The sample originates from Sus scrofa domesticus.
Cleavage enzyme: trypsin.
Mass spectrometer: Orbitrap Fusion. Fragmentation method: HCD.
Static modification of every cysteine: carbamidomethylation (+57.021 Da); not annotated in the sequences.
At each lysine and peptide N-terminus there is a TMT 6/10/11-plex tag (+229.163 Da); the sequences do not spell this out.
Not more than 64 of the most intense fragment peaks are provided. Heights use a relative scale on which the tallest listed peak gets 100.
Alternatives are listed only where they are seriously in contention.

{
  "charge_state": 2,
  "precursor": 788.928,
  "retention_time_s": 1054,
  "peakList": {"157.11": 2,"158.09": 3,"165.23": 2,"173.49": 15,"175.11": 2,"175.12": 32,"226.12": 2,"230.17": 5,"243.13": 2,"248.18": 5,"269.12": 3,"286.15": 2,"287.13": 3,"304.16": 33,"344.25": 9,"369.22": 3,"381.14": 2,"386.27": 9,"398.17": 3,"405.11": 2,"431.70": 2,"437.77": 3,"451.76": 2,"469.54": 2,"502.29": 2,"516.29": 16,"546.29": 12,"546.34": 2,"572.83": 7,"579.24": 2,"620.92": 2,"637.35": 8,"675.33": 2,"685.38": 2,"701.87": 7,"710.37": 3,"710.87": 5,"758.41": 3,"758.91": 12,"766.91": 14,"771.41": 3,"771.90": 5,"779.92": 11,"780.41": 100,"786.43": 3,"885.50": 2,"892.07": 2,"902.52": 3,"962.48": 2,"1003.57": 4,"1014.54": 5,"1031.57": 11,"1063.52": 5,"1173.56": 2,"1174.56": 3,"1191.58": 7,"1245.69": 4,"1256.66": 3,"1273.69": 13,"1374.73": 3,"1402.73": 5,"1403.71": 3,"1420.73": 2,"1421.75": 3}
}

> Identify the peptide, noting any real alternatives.
RQTSTVELEER (confident)

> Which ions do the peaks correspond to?
175.12: y1; 304.16: y2; 546.29: y4; 675.33: y5; 962.48: y8; 1063.52: y9; 1191.58: y10; 386.27: b1; 902.52: b6; 451.76: b6 2+; 1031.57: b7; 516.29: b7 2+; 572.83: b8 2+; 1273.69: b9; 637.35: b9 2+; 1402.73: b10; 701.87: b10 2+; 157.11: y1-H2O; 158.09: y1-NH3; 286.15: y2-H2O; 287.13: y2-NH3; 1173.56: y10-H2O; 1174.56: y10-NH3; 685.38: b4-NH3; 786.43: b5-NH3; 885.50: b6-NH3; 1014.54: b7-NH3; 1256.66: b9-NH3; 1003.57: a7; 1245.69: a9; 1374.73: a10; 779.92: precursor-H2O 2+; 780.41: precursor-NH3 2+; 243.13: EL internal; 230.17: tag ion

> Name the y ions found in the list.
y1, y2, y4, y5, y8, y9 and y10.